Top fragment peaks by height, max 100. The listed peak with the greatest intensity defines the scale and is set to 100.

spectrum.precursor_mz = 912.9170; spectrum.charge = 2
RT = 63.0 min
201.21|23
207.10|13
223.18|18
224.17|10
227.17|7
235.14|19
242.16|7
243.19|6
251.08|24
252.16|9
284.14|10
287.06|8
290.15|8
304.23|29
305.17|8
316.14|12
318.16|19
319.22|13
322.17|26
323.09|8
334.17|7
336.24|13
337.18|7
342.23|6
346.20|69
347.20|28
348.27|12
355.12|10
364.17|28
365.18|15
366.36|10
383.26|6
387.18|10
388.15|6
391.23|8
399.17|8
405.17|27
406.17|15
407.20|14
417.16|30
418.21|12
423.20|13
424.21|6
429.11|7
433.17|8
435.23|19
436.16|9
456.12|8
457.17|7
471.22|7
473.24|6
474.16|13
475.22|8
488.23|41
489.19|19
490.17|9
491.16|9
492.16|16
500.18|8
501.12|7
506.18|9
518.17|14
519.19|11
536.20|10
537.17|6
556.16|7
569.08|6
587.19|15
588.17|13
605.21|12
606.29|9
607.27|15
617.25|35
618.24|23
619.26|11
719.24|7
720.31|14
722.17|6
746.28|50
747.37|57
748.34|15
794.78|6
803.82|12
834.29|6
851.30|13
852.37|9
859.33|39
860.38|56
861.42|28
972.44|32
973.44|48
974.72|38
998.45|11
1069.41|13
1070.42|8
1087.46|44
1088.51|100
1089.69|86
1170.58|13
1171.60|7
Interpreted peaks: 391.23 = y3 | 506.18 = y4 | 607.27 = y5 | 720.31 = y6 | 851.30 = y7 | 998.45 = y8 | 1069.41 = y9 | 1170.58 = y10 | 290.15 = b3 | 492.16 = b5 | 242.16 = y2-18 | 474.16 = b5-18 | 1087.46 = b10-18 | 852.37 = y7 isotope | 1070.42 = y9 isotope | 1171.60 = y10 isotope
First choice: SAMSDYTAFMITDMLK
Confidence: strong, 95%
Other candidates: none found
PTMs: none
Chemical formula: C79H125N17O26S3
Theoretical neutral mass: 1823.8144 Da
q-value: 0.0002
Source protein: Penicillin-binding protein 1A/1B (ponA, P39793)
Organism: Bacillus subtilis
Observed mass: 1823.819 Da
Order not shown by the fragments: S1-M3, S4-D5, M14-K16

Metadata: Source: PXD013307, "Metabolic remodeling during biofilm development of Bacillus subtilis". Biological source: Bacillus subtilis subsp. subtilis NCIB 3610 = ATCC 6051 = DSM 10. The enzyme used for digestion was trypsin. Fragmented using HCD. The fragment scans are low resolution (about ±0.5 m/z).